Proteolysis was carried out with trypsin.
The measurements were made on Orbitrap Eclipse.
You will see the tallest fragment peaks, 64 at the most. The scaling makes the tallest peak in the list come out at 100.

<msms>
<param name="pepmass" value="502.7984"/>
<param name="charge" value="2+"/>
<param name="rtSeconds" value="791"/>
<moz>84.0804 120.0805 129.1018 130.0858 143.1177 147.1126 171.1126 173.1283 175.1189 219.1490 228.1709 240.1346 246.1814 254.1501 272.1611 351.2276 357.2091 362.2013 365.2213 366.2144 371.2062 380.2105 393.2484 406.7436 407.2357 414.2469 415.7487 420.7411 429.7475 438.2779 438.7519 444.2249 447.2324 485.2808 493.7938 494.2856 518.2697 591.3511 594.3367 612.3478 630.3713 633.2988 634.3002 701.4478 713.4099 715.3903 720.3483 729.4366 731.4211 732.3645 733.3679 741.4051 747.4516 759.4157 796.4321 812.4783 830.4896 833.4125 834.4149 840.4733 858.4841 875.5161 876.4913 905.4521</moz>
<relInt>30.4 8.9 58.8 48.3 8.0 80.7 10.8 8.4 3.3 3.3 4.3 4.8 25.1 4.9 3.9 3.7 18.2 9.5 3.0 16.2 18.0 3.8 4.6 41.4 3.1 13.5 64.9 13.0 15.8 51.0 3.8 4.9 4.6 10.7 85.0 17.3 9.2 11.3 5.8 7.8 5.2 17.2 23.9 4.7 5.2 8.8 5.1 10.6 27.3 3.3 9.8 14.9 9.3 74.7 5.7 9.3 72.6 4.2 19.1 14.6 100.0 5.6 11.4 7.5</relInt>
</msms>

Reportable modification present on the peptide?
Nope.

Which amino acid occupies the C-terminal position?
Residue: lysine (K).

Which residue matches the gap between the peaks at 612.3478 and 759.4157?
Peak-to-peak difference 147.0679; matches phenylalanine (F), residue mass 147.0684.

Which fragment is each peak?
y1 at 147.1126; y2 at 246.1814; y3 at 393.2484; y5 at 591.3511; y6 at 747.4516; y7^2 at 438.2779; b3 at 414.2469; b5 at 612.3478; b6 at 759.4157; b6^2 at 380.2105; b7 at 858.4841; b7^2 at 429.7475; y1-18 at 129.1018; y1-17 at 130.0858; y2-18 at 228.1709; y6-18 at 729.4366; y6-18^2 at 365.2213; b2-18 at 240.1346; b5-18 at 594.3367; b6-18 at 741.4051; b6-18^2 at 371.2062; b7-18 at 840.4733; b7-18^2 at 420.7411; a6 at 731.4211; a7 at 830.4896; precursor-18^2 at 493.7938; precursor-17^2 at 494.2856; imm. K-17 at 84.0804; imm. F at 120.0805

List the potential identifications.
EKRPTFVK
Estimated confidence: high
Looks chimeric with: VATVDAGTNR [z=2] - b2 at 171.1126; y1 at 175.1189; b3 at 272.1611; y4 at 447.2324; y5 at 518.2697; y6 at 633.2988; y7 at 732.3645; y8 at 833.4125